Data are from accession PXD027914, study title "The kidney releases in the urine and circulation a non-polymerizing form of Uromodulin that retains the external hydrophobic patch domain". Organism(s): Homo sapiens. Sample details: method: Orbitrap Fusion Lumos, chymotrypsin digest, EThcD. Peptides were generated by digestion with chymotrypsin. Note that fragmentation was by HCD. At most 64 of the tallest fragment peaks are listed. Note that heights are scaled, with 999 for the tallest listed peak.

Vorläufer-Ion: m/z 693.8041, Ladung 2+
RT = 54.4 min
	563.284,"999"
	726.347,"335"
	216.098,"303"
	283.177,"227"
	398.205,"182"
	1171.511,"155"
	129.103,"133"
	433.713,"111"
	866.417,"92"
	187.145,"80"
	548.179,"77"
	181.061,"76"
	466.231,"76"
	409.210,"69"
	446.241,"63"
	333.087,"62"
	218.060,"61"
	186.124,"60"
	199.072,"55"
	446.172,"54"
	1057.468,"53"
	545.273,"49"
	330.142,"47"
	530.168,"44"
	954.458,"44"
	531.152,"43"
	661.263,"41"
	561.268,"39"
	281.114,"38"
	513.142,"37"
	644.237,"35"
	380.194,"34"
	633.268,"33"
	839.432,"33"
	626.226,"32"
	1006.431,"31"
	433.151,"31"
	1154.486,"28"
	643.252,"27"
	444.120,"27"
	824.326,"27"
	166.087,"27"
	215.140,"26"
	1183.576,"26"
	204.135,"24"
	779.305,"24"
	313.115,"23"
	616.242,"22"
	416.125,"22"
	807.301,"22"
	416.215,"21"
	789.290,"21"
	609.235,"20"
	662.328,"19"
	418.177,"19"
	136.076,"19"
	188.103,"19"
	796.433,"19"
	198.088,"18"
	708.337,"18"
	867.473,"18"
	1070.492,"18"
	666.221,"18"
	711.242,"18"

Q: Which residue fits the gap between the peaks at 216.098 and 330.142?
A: It works out to 114.044, which fits asparagine (N) (residue mass 114.043).

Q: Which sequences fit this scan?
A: SQNCDIYPGKDF, probability 0.99

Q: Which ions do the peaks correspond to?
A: immonium Y = 136.076, y1 = 166.087, internal-GK = 186.124, a2 = 188.103, b2-H2O = 198.088, b2-NH3 = 199.072, b2 = 216.098, internal-NC = 218.060, y2 = 281.114, internal-PGK = 283.177, b3-NH3 = 313.115, b3 = 330.142, internal-NCD = 333.087, internal-PGKD = 398.205, y3 = 409.210, b4-NH3 = 416.125, b4 = 433.151, internal-NCDI = 446.172, internal-YPGK = 446.241, y4 = 466.231, b5-H2O = 530.168, b5-NH3 = 531.152, y5-H2O = 545.273, b5 = 548.179, y5 = 563.284, a6 = 633.268, b6-H2O = 643.252, b6-NH3 = 644.237, b6 = 661.263, y6-H2O = 708.337, y6 = 726.347, b7-NH3 = 807.301, b7 = 824.326, y7 = 839.432, y8 = 954.458, y9 = 1057.468, y10-NH3 = 1154.486, y10 = 1171.511

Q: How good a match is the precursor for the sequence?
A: The theoretical value, m/z 693.8034, yields a relative error of +1.1 ppm.

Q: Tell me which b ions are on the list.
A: b2, b3, b4, b5, b6 and b7.

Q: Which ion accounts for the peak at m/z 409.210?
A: At m/z 409.210 the ion is y3, which denotes the last 3 residues (KDF), charge 1+.

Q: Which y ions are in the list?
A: y1, y2, y3, y4, y5, y6, y7, y8, y9 and y10.